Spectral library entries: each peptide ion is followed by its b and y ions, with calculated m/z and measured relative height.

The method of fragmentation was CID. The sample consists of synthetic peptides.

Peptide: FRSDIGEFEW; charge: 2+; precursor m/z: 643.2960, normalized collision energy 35
205.097   32 (y1), 304.177   5 (b2), 310.164   15 (b5(2+)), 334.140   16 (y2), 338.674   2 (b6(2+)), 391.209   5 (b3), 403.196   3 (b7(2+)), 476.730   11 (b8(2+)), 481.208   19 (y3), 506.236   8 (b4)
541.251   47 (b9(2+)), 569.762   8 (y9(2+)), 610.251   6 (y4), 619.320   40 (b5), 667.272   8 (y5), 676.341   6 (b6), 780.356   6 (y6), 805.384   50 (b7), 895.383   5 (y7), 952.452   40 (b8)
982.415   8 (y8), 1081.495   100 (b9)

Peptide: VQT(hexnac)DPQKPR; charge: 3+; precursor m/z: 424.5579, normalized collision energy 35
228.134   22 (b2), 272.172   5 (y2), 313.193   84 (y5(2+)), 370.706   4 (y6(2+)), 400.267   2 (y3), 522.770   100 (y7(2+)), 586.799   28 (y8(2+)), 625.378   20 (y5), 647.288   10 (b4)

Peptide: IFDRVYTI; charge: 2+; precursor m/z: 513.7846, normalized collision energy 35
233.150   78 (y2), 261.160   19 (b2), 376.187   5 (b3), 396.213   18 (y3), 397.713   7 (b6(2+)), 448.237   62 (b7(2+)), 457.243   18 (y7(2+)), 495.281   43 (y4), 532.288   8 (b4), 631.356   31 (b5)
651.382   6 (y5), 766.409   63 (y6), 794.420   100 (b6), 895.467   75 (b7), 913.478   16 (y7)

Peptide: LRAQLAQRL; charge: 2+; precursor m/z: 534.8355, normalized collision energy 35
270.192   2 (b2), 416.262   1 (y3), 469.288   21 (b4), 478.293   100 (y8(2+)), 487.299   5 (y4), 582.372   3 (b5), 600.383   2 (y5), 653.409   5 (b6), 728.441   3 (y6), 781.468   4 (b7)
799.478   10 (y7), 937.569   2 (b8)